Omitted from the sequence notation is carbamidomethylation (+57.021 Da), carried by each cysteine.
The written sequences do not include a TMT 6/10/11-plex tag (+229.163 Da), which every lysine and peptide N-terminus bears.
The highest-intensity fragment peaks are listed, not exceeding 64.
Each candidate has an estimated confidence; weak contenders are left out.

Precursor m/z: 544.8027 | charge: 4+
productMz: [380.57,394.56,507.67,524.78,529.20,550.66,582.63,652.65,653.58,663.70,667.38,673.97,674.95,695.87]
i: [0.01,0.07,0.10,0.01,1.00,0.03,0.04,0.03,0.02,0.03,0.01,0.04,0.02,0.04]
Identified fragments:
ion	m/z
y7²⁺	582.63
b3²⁺	394.56
b5²⁺	507.67
Putative peptide: KAEPEPM(ox)REEEK 60%

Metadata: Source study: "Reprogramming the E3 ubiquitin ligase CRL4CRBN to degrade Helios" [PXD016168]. Sample from Homo sapiens. Recorded for this sample: run type: fraction series; strain: Jurkat; material: cells; health: T-cell acute lymphoblastic leukemia cell line; time: 4 hours; tmt channels: vehicle (DMSO) x3, ALV1 1 µM, ALV2 1 µM; fraction: 24. Digest: trypsin. Fragmentation was carried out by CID, with Orbitrap Fusion Lumos as the instrument. The fragment scans are low resolution (about ±0.5 m/z).